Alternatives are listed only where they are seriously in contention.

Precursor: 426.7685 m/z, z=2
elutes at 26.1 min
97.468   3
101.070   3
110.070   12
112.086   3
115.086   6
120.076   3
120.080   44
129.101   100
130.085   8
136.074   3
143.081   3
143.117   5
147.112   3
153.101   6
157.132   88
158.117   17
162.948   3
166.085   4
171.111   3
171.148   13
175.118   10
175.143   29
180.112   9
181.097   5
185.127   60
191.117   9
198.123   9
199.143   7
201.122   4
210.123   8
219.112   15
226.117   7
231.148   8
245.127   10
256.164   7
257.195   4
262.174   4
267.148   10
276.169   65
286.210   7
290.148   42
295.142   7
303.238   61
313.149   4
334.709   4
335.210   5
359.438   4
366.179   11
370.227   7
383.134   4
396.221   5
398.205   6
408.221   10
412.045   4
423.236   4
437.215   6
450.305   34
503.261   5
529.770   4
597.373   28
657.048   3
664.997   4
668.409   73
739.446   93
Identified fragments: 115.086: int(AA-CO), 120.080: immonium F, 143.081: int(AA), 157.132: a2, 158.117: y1-NH3, 175.143: y1, 185.127: b2, 191.117: int(AF-CO), 219.112: int(AF), 256.164: b3, 267.148: int(FF-CO), 276.169: int(FK), 286.210: y2-NH3, 290.148: int(AAF), 295.142: int(FF), 303.238: y2, 334.709: y5++, 366.179: int(AFF), 370.227: y6++, 423.236: int(FFK), 437.215: int(AAFF), 450.305: y3, 597.373: y4, 668.409: y5, 739.446: y6
Ranking:
- IAAFFKK(me2)	moderate
- IAAFFK(me2)K	very low
Precursor neutral mass: 851.522 Da

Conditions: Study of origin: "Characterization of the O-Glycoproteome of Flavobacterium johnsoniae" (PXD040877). Sample organism: Flavobacterium johnsoniae UW101. Recorded for this sample: strain: UW101; material: soluble fraction; extract: SDS-PAGE gel bands, trypsin digest. The digestion used trypsin. Source instrument: Orbitrap Fusion Lumos.